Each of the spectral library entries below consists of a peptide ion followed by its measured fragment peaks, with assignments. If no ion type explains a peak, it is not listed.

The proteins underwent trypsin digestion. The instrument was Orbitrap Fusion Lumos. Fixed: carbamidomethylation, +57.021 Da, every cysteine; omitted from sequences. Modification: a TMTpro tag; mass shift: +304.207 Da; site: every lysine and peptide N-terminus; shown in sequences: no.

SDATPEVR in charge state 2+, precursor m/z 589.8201
-----
(175.119,36) (y1)
(227.102,11) (int(PE))
(257.160,12) (y2-NH3)
(274.187,100) (y2)
(305.215,3) (cleaved tag)
(326.170,8) (int(PEV))
(328.149,2) (int(TPE))
(392.247,5) (b1)
(483.255,29) (y4-NH3)
(500.282,20) (y4)
(507.273,34) (b2)
(578.310,23) (b3)
(580.813,7) (precursor-H2O++)
(584.303,3) (y5-NH3)
(601.330,6) (y5)
(651.363,8) (a4)
(654.357,4) (y6-H2O)
(661.347,12) (b4-H2O)
(672.366,94) (y6)
(679.358,55) (b4)
(758.400,2) (b5-H2O)
(770.367,3) (y7-NH3)
(776.408,2) (b5)
(787.391,7) (y7)
(877.455,7) (a6)
(905.452,46) (b6)
-----
Confidence: 99%

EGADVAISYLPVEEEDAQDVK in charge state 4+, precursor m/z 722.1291
-----
(136.076,24) (Imm-Y)
(169.133,11) (int(PV-CO))
(197.128,11) (int(PV))
(201.124,2) (int(IS))
(223.108,5) (int(SY-CO))
(241.082,5) (int(EE-H2O))
(244.093,5) (int(QD))
(251.103,5) (int(SY))
(254.150,12) (int(AIS-H2O))
(259.092,4) (int(EE))
(272.160,3) (int(AIS))
(305.216,4) (cleaved tag)
(315.131,4) (int(DAQ))
(326.170,18) (int(PVE))
(346.175,4) (int(ISY-H2O))
(364.187,5) (int(ISY))
(388.236,5) (y4-H2O++)
(434.258,6) (b1)
(451.320,100) (y1)
(455.214,14) (int(PVEE))
(550.389,42) (y2)
(562.316,6) (b3)
(584.255,13) (int(PVEEE))
(647.406,2) (y3-H2O)
(665.415,45) (y3)
(677.343,93) (b4)
(699.282,20) (int(PVEEED))
(776.408,57) (b5)
(781.895,12) (y11++)
(793.472,20) (y4)
(819.450,2) (a6)
(838.440,2) (y12++)
(847.448,82) (b6)
(864.508,11) (y5)
(960.533,17) (b7)
(979.535,10) (y6)
(1029.554,40) (b8-H2O)
(1047.568,12) (b8)
(1108.582,8) (y7)
(1192.619,8) (b9-H2O)
(1210.632,6) (b9)
(1237.623,6) (y8)
(1323.709,8) (b10)
(1366.669,5) (y9)
(1562.787,4) (y11)
-----
Confidence: 99%

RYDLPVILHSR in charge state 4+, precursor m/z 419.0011
-----
(110.071,9) (Imm-H)
(175.119,9) (y1)
(200.108,11) (y3++)
(225.097,3) (int(HS))
(231.161,1) (b1++)
(245.124,2) (y2-NH3)
(251.150,7) (int(LH))
(256.650,5) (y4++)
(262.150,15) (y2)
(361.202,4) (b3-H2O++)
(370.206,100) (b3++)
(381.198,6) (y3-H2O)
(382.182,8) (y3-NH3)
(399.209,48) (y3)
(426.748,71) (b4++)
(475.274,55) (b5++)
(494.285,3) (y4-H2O)
(512.293,43) (y4)
(524.809,58) (b6++)
(581.350,11) (b7++)
(608.348,1) (y5-NH3)
(625.377,19) (y5)
(722.379,5) (b3-NH3)
(724.444,4) (y6)
(739.406,4) (b3)
(821.498,1) (y7)
(835.463,3) (b4-NH3)
(852.486,3) (b4)
(949.543,1) (b5)
(1020.615,6) (a6)
(1048.611,8) (b6)
-----
Confidence: 99%